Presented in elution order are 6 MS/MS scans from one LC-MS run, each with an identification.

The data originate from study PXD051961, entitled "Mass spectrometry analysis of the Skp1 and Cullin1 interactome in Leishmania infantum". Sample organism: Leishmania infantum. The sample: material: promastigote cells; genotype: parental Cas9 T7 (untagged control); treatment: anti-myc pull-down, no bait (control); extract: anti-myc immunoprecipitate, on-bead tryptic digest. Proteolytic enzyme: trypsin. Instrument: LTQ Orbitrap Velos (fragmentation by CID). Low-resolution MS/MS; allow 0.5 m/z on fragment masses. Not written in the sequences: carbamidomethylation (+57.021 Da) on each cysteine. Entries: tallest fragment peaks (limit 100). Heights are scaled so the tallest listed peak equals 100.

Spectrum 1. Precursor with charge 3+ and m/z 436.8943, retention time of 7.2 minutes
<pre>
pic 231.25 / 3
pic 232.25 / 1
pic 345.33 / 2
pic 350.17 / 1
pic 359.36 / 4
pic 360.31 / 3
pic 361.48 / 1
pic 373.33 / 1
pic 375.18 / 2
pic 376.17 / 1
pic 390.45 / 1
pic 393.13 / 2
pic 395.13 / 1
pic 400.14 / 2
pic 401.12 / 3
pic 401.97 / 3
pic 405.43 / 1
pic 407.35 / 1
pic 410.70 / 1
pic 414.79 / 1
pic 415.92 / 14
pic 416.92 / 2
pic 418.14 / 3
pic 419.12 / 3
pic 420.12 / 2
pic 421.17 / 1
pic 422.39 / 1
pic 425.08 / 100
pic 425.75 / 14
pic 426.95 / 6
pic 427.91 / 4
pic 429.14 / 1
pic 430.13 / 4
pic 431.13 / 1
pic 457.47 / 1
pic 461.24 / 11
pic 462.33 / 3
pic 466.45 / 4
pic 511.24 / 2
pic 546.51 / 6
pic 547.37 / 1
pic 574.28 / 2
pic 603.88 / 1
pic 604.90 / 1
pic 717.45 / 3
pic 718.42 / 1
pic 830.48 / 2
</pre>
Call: ESGNHPLLTGQR
Est. probability: 0.90
Share of listed intensity explained: 58%
Bonds covered: 1 of 11
Residues whose order the peaks leave open: E1-L8, T9-R12
Labelled peaks: y4 2+ 231.25; b8-H2O 2+ 415.92; b8 2+ 425.08; y4 461.24; y4 isotope 462.33; b8-H2O 830.48

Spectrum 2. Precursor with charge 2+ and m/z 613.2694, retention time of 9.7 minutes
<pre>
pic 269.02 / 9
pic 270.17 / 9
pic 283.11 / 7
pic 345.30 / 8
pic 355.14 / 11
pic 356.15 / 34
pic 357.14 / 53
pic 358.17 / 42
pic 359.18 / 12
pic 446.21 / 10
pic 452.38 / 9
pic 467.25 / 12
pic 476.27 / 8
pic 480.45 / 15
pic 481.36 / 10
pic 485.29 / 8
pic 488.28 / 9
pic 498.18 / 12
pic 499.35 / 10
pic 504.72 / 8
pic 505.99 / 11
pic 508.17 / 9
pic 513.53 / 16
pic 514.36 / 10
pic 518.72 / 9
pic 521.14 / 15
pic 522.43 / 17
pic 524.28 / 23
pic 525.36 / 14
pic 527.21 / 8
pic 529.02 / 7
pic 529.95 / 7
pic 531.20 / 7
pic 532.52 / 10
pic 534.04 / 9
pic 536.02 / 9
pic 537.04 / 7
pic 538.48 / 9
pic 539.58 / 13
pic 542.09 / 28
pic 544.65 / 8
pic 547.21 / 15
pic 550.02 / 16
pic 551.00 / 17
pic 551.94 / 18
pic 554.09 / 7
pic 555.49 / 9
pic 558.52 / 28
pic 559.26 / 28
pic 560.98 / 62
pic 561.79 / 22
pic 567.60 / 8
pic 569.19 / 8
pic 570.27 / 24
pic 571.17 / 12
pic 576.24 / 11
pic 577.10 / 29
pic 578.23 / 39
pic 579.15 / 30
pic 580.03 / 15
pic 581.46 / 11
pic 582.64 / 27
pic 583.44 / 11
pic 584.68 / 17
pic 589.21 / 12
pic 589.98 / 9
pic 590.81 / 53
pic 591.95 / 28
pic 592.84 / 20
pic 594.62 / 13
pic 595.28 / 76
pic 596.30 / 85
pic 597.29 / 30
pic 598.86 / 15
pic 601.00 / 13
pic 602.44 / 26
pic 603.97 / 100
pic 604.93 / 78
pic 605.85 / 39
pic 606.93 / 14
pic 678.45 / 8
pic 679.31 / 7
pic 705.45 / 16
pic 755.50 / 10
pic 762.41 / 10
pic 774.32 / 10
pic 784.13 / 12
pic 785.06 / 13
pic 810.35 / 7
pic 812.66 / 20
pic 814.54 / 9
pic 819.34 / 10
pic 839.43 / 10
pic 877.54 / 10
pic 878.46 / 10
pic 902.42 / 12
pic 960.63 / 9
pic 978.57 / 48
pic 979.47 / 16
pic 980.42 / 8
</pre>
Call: SCTGDGTAMVAR
Est. probability: 0.99
Share of listed intensity explained: 15%
Bonds covered: 7 of 11
Residues whose order the peaks leave open: S1-C2, G4-D5, V10-R12
Labelled peaks: y3 345.30; y4 476.27; b5 521.14; y5 547.21; b6 578.23; precursor-H2O 2+ 603.97; y7 705.45; y9 877.54; y10 978.57; y10 isotope 979.47

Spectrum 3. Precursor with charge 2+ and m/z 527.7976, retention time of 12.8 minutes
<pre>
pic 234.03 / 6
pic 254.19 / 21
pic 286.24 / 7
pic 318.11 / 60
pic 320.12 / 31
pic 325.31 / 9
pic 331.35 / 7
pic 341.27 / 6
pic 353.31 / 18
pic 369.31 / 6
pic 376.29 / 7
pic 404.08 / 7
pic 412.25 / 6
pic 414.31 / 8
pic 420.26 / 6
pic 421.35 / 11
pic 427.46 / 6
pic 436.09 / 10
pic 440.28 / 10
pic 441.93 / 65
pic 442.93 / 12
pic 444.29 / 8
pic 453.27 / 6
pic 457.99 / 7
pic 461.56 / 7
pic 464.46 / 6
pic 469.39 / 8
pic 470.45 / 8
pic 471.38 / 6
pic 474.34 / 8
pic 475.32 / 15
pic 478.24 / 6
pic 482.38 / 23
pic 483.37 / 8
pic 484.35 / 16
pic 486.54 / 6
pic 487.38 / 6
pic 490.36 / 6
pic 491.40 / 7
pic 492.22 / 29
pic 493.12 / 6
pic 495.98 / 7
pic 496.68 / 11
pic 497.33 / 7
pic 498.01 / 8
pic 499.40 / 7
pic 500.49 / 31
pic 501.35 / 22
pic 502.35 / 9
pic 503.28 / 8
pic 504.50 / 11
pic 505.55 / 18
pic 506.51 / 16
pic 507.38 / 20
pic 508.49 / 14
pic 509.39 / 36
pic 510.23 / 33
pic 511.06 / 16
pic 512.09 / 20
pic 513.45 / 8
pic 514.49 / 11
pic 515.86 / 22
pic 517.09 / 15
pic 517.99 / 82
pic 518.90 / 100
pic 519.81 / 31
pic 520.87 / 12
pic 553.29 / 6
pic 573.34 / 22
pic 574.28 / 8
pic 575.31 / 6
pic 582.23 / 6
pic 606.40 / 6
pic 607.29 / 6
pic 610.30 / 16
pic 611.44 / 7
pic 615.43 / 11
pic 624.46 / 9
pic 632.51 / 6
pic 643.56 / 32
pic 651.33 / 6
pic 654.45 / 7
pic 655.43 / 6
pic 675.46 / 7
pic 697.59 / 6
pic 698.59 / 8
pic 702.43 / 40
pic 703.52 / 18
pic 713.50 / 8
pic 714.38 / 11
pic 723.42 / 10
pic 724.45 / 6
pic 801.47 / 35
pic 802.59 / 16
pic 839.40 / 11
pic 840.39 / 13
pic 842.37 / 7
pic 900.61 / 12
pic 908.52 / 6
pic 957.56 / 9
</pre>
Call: PGVVEANLQK
Est. probability: 0.99
Share of listed intensity explained: 26%
Bonds covered: 7 of 9
Residues whose order the peaks leave open: N7-Q9
Labelled peaks: b3 254.19; a4 325.31; b4 353.31; b5 482.38; b5 isotope 483.37; y4-H2O 484.35; y4 502.35; precursor-H2O 2+ 518.90; b6 553.29; y5 573.34; y5 isotope 574.28; y6 702.43; y6 isotope 703.52; y7 801.47; y7 isotope 802.59; y8 900.61; b9 908.52; y9 957.56

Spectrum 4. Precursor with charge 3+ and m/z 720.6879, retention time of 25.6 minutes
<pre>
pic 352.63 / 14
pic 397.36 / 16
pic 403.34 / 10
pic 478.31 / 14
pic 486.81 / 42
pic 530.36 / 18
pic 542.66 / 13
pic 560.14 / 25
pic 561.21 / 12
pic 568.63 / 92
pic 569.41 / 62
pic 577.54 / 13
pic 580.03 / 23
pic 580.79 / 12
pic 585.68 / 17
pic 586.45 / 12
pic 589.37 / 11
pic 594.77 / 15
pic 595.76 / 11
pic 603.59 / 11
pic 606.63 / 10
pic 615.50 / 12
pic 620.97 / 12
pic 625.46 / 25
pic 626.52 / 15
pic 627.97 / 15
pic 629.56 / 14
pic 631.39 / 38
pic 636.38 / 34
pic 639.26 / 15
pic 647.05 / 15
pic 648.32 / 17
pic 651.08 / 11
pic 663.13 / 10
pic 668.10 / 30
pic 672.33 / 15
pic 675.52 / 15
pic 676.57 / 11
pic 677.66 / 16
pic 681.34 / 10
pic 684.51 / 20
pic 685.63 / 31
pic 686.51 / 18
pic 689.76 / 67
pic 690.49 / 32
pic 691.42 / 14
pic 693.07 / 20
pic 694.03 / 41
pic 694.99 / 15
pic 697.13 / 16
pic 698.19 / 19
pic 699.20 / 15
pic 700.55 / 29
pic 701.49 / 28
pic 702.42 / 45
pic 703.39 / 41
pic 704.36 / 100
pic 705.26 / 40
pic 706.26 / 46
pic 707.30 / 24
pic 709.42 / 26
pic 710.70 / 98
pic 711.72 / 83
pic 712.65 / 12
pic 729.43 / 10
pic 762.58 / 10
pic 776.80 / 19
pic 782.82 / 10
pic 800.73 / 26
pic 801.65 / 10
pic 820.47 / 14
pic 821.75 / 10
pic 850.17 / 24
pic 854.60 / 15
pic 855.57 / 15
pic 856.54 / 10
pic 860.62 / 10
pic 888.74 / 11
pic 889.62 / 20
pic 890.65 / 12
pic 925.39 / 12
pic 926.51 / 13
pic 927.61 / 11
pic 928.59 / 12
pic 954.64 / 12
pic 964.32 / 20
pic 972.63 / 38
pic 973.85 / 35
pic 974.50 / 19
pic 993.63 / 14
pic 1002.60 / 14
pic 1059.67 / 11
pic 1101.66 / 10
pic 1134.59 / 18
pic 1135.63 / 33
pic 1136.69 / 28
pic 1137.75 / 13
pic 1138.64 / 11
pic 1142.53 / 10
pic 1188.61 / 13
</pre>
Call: SSTSVVEAQLPEEVPEGM(+15.99)VR
Est. probability: 0.90
Share of listed intensity explained: 17%
Bonds covered: 8 of 19
Residues whose order the peaks leave open: S1-V5, P11-V14, P15-E16, G17-R20
Labelled peaks: y4 478.31; y10 2+ 580.03; y11 2+ 636.38; b7-H2O 672.33; b7 690.49; b7 isotope 691.42; y12 2+ 700.55; y6 704.36; y6 isotope 705.26; y14 2+ 800.73; y15 2+ 850.17; y18 2+ or b19 2+ 993.63; b10 1002.60

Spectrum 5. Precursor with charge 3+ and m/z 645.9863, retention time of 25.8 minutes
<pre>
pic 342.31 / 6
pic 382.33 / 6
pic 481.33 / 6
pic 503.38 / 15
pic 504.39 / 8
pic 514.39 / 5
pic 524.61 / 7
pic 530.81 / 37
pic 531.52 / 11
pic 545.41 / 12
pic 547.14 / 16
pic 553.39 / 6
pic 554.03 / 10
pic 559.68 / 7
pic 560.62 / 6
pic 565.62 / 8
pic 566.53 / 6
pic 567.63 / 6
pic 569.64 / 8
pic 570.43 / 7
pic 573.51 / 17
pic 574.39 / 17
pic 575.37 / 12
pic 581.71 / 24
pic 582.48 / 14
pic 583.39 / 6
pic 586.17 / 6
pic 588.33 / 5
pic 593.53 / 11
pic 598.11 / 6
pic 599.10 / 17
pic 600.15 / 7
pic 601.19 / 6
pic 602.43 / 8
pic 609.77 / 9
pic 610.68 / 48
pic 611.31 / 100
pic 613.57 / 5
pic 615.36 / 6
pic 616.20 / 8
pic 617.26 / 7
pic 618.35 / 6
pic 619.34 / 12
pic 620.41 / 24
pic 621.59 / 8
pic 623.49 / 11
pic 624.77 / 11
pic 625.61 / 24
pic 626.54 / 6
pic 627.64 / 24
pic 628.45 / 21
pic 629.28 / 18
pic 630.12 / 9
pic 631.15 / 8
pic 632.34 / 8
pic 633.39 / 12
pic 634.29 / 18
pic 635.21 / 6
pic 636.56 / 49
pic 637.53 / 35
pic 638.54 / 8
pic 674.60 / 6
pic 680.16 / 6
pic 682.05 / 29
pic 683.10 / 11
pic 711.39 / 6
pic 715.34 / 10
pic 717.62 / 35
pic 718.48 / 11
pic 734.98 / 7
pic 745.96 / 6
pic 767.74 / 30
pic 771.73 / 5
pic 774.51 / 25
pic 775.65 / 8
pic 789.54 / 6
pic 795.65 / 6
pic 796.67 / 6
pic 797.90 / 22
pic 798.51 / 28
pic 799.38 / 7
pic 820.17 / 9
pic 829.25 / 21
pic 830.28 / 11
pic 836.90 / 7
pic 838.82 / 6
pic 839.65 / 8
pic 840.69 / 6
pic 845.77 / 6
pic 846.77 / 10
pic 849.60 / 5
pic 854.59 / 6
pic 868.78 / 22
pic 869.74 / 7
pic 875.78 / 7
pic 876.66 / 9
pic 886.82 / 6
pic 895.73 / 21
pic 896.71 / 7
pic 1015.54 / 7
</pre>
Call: NARPPFDCGFEAAGTVVK
Est. probability: 0.99
Share of listed intensity explained: 20%
Bonds covered: 8 of 17
Residues whose order the peaks leave open: N1-R3, P4-F6, C8-G9, E11-A12, G14-V17
Labelled peaks: y5 503.38; y6 574.39; b10 2+ 581.71; y12 2+ 627.64; b12 2+ 682.05; b13 2+ 717.62; y8 774.51; y8 isotope 775.65; y15 2+ 797.90; b7 798.51; b7 isotope 799.38; b17 2+ 895.73; b9 1015.54

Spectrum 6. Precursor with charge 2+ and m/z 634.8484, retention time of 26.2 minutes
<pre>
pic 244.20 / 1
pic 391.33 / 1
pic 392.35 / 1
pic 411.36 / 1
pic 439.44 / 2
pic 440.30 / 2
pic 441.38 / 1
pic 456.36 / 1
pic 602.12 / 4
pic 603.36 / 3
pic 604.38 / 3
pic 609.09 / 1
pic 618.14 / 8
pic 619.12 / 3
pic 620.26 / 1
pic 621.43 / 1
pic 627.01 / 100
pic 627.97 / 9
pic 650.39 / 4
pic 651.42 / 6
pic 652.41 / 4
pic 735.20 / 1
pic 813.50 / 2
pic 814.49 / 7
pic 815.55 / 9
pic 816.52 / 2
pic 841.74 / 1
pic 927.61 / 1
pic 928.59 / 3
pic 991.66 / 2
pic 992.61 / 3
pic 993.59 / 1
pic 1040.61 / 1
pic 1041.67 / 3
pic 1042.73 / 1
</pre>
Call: QTLLYSATFPK
Est. probability: 0.90
Share of listed intensity explained: 5%
Bonds covered: 3 of 10
Residues whose order the peaks leave open: Q1-L4, S6-F9, P10-K11
Labelled peaks: y2 244.20; b4-NH3 439.44; y6 650.39; y7 813.50